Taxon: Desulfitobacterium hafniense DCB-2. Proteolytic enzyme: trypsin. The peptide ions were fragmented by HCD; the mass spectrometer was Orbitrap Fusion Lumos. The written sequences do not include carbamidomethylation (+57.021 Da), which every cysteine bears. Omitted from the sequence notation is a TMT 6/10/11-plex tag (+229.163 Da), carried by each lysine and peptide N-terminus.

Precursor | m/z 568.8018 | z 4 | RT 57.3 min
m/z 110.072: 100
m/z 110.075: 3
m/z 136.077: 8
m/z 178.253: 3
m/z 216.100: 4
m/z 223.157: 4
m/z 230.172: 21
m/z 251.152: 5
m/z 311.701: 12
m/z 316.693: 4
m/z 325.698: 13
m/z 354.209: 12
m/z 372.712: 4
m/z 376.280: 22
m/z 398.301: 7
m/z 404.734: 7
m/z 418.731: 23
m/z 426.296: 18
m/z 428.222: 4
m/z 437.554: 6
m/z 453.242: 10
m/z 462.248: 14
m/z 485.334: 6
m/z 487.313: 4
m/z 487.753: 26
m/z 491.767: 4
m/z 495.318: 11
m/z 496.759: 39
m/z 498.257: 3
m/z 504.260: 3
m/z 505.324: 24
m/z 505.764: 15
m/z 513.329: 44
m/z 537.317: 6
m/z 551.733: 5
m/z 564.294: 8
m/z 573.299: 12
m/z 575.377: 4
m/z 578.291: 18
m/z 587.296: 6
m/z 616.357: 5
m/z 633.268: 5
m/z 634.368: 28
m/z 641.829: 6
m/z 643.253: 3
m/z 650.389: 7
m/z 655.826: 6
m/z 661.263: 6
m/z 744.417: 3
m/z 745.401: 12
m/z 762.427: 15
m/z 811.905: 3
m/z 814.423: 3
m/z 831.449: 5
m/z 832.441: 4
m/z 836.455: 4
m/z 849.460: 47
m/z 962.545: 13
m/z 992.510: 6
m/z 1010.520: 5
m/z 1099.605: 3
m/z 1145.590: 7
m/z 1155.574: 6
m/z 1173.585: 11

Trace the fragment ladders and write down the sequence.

The precursor at m/z 568.8018, charge 4+, has a neutral mass of 2271.178 Da.

y ions: C-terminus first, starting mass water plus a proton (19.018):
y1 376.280: +357.262 = K(+229.16)
y2 505.324: +129.044 = E
y3 634.368: +129.044 = E
y4 762.427: +128.059 = Q
y5 849.460: +87.033 = S
y6 962.545: +113.085 = L/I
y7 1099.605: +137.060 = H
Between the last y ion and the whole peptide (MH+): 1172.58 = an unassigned stretch

b fragments, read from the N-terminus, starting with one proton (1.007):
b2 426.296: +425.289 = possibly P + V, after taking off the terminal +229.16
b3 513.329: +87.033 = S
b4 650.389: +137.060 = H
b 836.455: +186.066 = possibly W, or A + D, or E + G
b 1010.520: +174.065 = a gap consistent with S + S
b 1173.585: +163.065 = Y

Partial sequence: <425.289>SH<186.066><174.065>YHLSQEEK. Leu and Ile weigh the same, so both are written L.

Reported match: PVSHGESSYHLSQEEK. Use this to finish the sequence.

[TMT6plex]-PV weighs 425.284, for the gap of 425.289.
GE weighs 186.064, for the gap of 186.066.
SS weighs 174.064, for the gap of 174.065.
Whole peptide: calculated 2271.154 Da, measured 2271.178.

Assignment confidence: high
What each peak is:
ion	m/z
y1	376.280
y2	505.324
y3	634.368
y4	762.427
y5	849.460
y6	962.545
y7	1099.605
y12++	811.905
b2	426.296
b3	513.329
b4	650.389
b4++	325.698
b5++	354.209
b6	836.455
b6++	418.731
b7++	462.248
b8	1010.520
b8++	505.764
b9	1173.585
b9++	587.296
b10++	655.826
b10+++	437.554
b12+++	504.260
y2-H2O	487.313
y3-H2O	616.357
y4-H2O	744.417
y4-NH3	745.401
y4-H2O++	372.712
y5-H2O	831.449
y5-NH3	832.441
b3-H2O	495.318
b4-H2O++	316.693
b7-H2O++	453.242
b8-H2O	992.510
b8-H2O++	496.759
b9-H2O	1155.574
b9-H2O++	578.291
a2	398.301
a3	485.334
a9	1145.590
p-H2O++++	564.294
int(SQ)	216.100
int(HL-CO)	223.157
int(HL)	251.152
imm. H	110.072
imm. Y	136.077
whole tag	230.172